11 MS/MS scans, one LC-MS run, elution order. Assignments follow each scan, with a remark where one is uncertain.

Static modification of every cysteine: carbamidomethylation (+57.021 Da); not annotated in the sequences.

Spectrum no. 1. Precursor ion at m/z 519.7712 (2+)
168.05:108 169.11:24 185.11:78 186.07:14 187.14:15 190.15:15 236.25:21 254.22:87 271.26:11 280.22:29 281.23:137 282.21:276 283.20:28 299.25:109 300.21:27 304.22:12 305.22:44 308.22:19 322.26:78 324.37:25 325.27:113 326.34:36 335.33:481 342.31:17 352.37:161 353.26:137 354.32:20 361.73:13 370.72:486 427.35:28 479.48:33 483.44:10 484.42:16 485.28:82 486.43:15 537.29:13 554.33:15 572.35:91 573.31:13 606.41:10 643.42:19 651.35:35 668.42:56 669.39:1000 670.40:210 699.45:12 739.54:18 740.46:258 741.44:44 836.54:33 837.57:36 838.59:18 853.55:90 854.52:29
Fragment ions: y1+ at 185.11, y2+ at 322.26, y3+ at 485.28, y4+ at 572.35, y5+ at 669.39, y5++ at 335.33, y6+ at 740.46, y6++ at 370.72, y7+ at 853.55, y7++ at 427.35, b3+ at 299.25, b8+ at 854.52, y2-NH3+ at 305.22, y5-H2O+ at 651.35, b2-H2O+ at 168.05, b3-H2O+ at 281.23, b3-NH3+ at 282.21, b4-H2O+ at 352.37, b8-NH3+ at 837.57, y3+ isotope at 486.43, y4+ isotope at 573.31, y5+ isotope at 670.40, y6+ isotope at 741.44, b8-NH3+ isotope at 838.59
Leading candidate: QGLAPSYHR[Label:13C(6)15N(4)]
Chance of being right: 0.99
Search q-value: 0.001 | Source protein: Nicotinamide/nicotinic acid mononucleotide adenylyltransferase 1 (NMA1, Q06178) | Protein positions: 215-223 | Neutral mass: 1037.528 Da

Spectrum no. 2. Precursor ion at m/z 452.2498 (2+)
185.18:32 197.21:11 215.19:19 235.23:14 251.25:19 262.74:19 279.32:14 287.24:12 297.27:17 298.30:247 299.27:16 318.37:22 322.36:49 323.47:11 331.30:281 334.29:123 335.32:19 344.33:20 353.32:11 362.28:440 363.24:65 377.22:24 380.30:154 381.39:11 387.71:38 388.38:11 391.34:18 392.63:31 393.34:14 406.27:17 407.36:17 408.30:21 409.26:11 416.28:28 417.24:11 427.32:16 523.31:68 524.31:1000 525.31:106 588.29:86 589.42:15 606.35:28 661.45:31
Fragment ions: y1+ at 185.18, y2+ at 298.30, y4+ at 524.31, y5+ at 661.45, y5++ at 331.30, y6++ at 387.71, b3+ at 380.30, b5+ at 606.35, y5-H2O++ at 322.36, b3-H2O+ at 362.28, b5-H2O+ at 588.29, b3+ isotope at 381.39, y4+ isotope at 525.31, b5-H2O+ isotope at 589.42
Leading candidate: ELHPELR[Label:13C(6)15N(4)]
Chance of being right: 0.99
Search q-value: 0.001 | Source protein: Squalene synthase ERG9 (ERG9, P29704) | Protein positions: 59-65 | Neutral mass: 902.485 Da

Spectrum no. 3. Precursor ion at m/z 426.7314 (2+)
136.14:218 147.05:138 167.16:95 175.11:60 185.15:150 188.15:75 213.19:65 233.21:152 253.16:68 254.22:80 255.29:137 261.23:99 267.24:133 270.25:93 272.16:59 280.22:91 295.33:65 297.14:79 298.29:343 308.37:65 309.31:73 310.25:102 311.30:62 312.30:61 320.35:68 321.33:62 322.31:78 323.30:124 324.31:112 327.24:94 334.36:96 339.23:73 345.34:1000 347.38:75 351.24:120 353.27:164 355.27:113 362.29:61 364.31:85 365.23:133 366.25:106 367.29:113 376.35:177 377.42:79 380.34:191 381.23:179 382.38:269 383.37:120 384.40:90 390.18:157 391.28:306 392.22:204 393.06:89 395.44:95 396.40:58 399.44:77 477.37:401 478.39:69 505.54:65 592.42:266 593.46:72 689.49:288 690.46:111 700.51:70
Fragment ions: y3+ at 380.34, y4+ at 477.37, y5+ at 592.42, y6+ at 689.49, y6++ at 345.34, b2+ at 261.23, b3+ at 376.35, b6+ at 700.51, y3-H2O+ at 362.29, a2+ at 233.21, y4+ isotope at 478.39, y5+ isotope at 593.46, y6+ isotope at 690.46
Leading candidate: YPDPNIK[Label:13C(6)]
Chance of being right: 0.98
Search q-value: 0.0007 | Source protein: Small ribosomal subunit protein eS4B (RPS4B, P0CX36) | Protein positions: 149-155 | Neutral mass: 851.448 Da

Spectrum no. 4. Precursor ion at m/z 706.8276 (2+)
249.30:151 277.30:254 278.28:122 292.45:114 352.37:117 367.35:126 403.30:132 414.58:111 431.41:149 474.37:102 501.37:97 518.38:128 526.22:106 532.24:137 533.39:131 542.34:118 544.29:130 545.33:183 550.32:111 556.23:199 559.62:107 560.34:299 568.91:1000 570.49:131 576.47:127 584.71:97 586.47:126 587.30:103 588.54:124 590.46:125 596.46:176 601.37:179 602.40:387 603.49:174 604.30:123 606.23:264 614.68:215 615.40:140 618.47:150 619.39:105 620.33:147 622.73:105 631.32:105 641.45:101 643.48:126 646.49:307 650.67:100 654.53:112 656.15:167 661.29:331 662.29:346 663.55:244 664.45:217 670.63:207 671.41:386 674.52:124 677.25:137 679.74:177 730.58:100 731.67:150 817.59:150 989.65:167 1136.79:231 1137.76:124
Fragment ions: y3+ at 431.41, y4+ at 545.33, y5+ at 602.40, y6+ at 730.58, y7+ at 817.59, y9+ at 989.65, y10+ at 1136.79, y10++ at 568.91, y11++ at 650.67, b2+ at 277.30, b5+ at 596.46, a2+ at 249.30, y5+ isotope at 603.49, y10+ isotope at 1137.76
Leading candidate: LYFGDSQGNVM[Oxidation]R[Label:13C(6)15N(4)]
Chance of being right: 0.99
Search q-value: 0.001 | Source protein: DUB-associated factor 1 (DUF1, Q99247) | Protein positions: 334-345 | Neutral mass: 1411.641 Da

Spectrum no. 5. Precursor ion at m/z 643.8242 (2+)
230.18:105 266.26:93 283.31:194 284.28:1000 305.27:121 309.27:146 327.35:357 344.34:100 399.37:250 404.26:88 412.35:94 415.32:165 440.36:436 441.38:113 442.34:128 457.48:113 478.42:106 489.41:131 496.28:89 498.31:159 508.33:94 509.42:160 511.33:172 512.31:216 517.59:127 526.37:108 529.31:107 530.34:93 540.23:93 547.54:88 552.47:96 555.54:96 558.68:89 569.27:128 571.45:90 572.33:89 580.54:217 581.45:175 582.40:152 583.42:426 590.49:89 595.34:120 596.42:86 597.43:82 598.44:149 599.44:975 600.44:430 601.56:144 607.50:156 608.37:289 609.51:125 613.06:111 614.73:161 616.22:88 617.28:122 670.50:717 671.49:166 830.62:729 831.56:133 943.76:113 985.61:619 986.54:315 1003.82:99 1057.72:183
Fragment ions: y2+ at 284.28, y3+ at 399.37, y4+ at 512.31, y5+ at 599.44, y6+ at 670.50, y7+ at 830.62, y9+ at 1057.72, b2+ at 230.18, b3+ at 344.34, b4+ at 457.48, y2-H2O+ at 266.26, b4-NH3+ at 440.36, b9-H2O+ at 985.61, b4-NH3+ isotope at 441.38, y5+ isotope at 600.44, y6+ isotope at 671.49, y7+ isotope at 831.56, b9-H2O+ isotope at 986.54
Leading candidate: QTNLCASLDVR[Label:13C(6)15N(4)]
Chance of being right: 0.99
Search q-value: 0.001 | Source protein: Orotidine 5'-phosphate decarboxylase (URA3, P03962) | Protein positions: 29-39 | Neutral mass: 1285.634 Da

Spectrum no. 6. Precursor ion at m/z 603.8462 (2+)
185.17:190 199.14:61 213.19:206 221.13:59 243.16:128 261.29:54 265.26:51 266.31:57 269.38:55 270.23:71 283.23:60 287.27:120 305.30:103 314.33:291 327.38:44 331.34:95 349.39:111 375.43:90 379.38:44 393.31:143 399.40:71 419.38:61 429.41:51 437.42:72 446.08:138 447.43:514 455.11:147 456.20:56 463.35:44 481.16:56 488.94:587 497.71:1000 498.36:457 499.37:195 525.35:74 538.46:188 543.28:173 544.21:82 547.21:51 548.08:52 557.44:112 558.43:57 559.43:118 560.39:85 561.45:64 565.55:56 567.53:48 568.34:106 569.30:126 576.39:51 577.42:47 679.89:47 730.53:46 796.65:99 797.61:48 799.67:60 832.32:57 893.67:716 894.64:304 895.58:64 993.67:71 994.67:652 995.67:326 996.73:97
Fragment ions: y2+ at 266.31, y3+ at 379.38, y6+ at 796.65, y7+ at 893.67, y7++ at 447.43, y8+ at 994.67, y8++ at 497.71, b2+ at 213.19, b3+ at 314.33, y9-H2O++ at 538.46, b4-H2O+ at 393.31, a2+ at 185.17, y6+ isotope at 797.61, y7+ isotope at 894.64, y8+ isotope at 995.67
Leading candidate: IVTPCQELLK[Label:13C(6)]
Chance of being right: 0.99
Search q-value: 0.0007 | Source protein: Reduced viability upon starvation protein 167 (RVS167, P39743) | Protein positions: 128-137 | Neutral mass: 1205.678 Da

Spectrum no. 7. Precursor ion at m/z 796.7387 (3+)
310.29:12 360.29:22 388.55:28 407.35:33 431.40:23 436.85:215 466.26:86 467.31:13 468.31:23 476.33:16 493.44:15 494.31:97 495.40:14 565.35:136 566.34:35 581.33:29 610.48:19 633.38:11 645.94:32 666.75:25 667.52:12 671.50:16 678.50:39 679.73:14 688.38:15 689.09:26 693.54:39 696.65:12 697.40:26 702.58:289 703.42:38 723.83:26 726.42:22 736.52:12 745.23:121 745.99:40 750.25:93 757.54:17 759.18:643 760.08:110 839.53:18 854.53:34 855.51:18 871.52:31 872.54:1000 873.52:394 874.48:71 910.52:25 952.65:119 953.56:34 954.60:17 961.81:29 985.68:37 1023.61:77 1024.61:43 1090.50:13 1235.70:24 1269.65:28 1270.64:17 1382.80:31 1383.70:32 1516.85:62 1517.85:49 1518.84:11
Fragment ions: y4+ at 466.26, y6+ at 678.50, y7++ at 388.55, y8+ at 872.54, y8++ at 436.85, y9+ at 985.68, b4+ at 431.40, b5+ at 565.35, b12++ at 645.94, b14+ at 1516.85, b14++ at 759.18, y8-H2O+ at 854.53, b13-H2O++ at 693.54, b14-H2O++ at 750.25, b13++ or y19+++ at 702.58, y4+ isotope at 467.31, b5+ isotope at 566.34, y8-H2O+ isotope at 855.51, y8+ isotope at 873.52, b14+ isotope at 1517.85
Leading candidate: APDFK[Label:13C(6)]PPSADEELIPPPDPESK[Label:13C(6)]
Chance of being right: 0.99
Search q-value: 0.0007 | Source protein: Nicotinamide/nicotinic acid mononucleotide adenylyltransferase 1 (NMA1, Q06178) | Protein positions: 6-27 | Neutral mass: 2387.194 Da

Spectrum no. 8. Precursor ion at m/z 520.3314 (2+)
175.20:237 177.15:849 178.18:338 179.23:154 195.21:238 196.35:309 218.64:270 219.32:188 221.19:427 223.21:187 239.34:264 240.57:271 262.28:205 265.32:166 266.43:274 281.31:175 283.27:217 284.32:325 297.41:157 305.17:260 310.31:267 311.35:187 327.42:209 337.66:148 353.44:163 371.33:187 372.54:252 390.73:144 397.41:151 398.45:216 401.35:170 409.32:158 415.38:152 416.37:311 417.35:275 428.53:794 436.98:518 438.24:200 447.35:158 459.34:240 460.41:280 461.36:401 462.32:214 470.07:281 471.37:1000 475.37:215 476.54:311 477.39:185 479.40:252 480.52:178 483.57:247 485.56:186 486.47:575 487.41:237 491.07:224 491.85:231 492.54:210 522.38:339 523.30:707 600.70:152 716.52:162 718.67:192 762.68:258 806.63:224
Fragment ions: -
Leading candidate: unassigned
Neutral mass: 1038.648 Da

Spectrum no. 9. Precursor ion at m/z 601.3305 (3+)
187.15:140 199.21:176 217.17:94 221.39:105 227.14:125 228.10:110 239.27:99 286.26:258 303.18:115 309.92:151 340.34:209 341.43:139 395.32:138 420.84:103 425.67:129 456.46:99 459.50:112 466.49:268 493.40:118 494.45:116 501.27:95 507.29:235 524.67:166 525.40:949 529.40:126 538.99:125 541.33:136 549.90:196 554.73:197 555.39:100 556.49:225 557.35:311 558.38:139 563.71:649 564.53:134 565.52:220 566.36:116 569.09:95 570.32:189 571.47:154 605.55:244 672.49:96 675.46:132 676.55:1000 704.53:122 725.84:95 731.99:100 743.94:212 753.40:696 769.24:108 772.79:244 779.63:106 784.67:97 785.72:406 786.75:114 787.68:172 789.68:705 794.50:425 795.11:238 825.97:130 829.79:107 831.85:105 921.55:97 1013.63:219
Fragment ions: y5+ at 605.55, y6+ at 676.55, y7+ at 789.68, y9++ at 525.40, y13++ at 704.53, b4+ at 395.32, b8+ at 753.40, b10+ at 1013.63, b10++ at 507.29, b11++ at 563.71, b15++ at 769.24
Leading candidate: SHGIVGSDPYLAPELLK[Label:13C(6)]
Chance of being right: 0.99
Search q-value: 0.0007 | Source protein: Probable serine/threonine-protein kinase RTK1 (RTK1, Q12100) | Protein positions: 466-482 | Neutral mass: 1800.970 Da

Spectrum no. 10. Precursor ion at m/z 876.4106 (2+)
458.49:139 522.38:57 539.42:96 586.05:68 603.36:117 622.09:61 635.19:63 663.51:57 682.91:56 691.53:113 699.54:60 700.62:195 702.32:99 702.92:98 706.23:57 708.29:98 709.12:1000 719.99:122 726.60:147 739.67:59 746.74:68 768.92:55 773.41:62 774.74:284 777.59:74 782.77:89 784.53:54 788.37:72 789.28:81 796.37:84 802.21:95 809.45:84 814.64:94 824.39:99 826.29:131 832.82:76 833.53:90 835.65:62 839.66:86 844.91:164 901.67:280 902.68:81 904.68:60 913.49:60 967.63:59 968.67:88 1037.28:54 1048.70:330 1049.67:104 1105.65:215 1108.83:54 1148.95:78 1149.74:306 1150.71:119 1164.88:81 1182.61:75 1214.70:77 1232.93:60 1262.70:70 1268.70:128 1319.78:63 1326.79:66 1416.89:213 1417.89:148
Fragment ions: y3+ at 458.49, y5+ at 700.62, y6+ at 814.64, y7+ at 901.67, y8+ at 1048.70, y9+ at 1149.74, y10+ at 1262.70, y11+ at 1319.78, y12+ at 1416.89, y12++ at 709.12, y13++ at 774.74, b6+ at 603.36, b8-H2O+ at 833.53, y7+ isotope at 902.68, y8+ isotope at 1049.67, y9+ isotope at 1150.71, y12+ isotope at 1417.89
Leading candidate: GM[Oxidation]MPGLTFSNELICR[Label:13C(6)15N(4)]
Chance of being right: 0.60
Not ruled out: GMM[Oxidation]PGLTFSNELICR[Label:13C(6)15N(4)] [0.35]
Source protein: Ribonucleoside-diphosphate reductase small chain 1 (RNR2, P09938) | Protein positions: 257-271 | Neutral mass: 1750.807 Da

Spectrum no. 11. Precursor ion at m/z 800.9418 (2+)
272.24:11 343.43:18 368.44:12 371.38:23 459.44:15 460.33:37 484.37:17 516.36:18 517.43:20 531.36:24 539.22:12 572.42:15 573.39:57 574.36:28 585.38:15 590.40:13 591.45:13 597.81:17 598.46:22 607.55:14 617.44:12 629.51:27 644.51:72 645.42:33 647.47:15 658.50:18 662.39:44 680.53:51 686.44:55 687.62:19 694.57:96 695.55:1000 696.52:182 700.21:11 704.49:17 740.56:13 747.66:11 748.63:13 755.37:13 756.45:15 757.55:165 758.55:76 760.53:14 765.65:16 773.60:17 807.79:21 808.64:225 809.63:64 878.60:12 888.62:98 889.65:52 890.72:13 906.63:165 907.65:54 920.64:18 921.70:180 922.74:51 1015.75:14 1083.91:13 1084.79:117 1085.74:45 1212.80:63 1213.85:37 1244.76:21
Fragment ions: y5+ at 598.46, y6+ at 695.55, y7+ at 808.64, y8+ at 921.70, y9+ at 1084.79, y10+ at 1212.80, b6+ at 680.53, b8+ at 906.63, b4-H2O+ at 371.38, b6-H2O+ at 662.39, b8-H2O+ at 888.62, y6+ isotope at 696.52, y7+ isotope at 809.63, b8+ isotope at 907.65, y8+ isotope at 922.74, y9+ isotope at 1085.74, y10+ isotope at 1213.85
Leading candidate: AMSVQYLLPNSVIR[Label:13C(6)15N(4)]
Chance of being right: 0.99
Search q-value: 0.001 | Source protein: Nicotinamide/nicotinic acid mononucleotide adenylyltransferase 1 (NMA1, Q06178) | Protein positions: 365-378 | Neutral mass: 1599.869 Da

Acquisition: Origin (species): Saccharomyces cerevisiae. Peptides were produced with trypsin as the protease. MS2 spectra: CID, acquired on LTQ Orbitrap Velos. Fragments were measured at unit resolution, so match them within 0.5 m/z.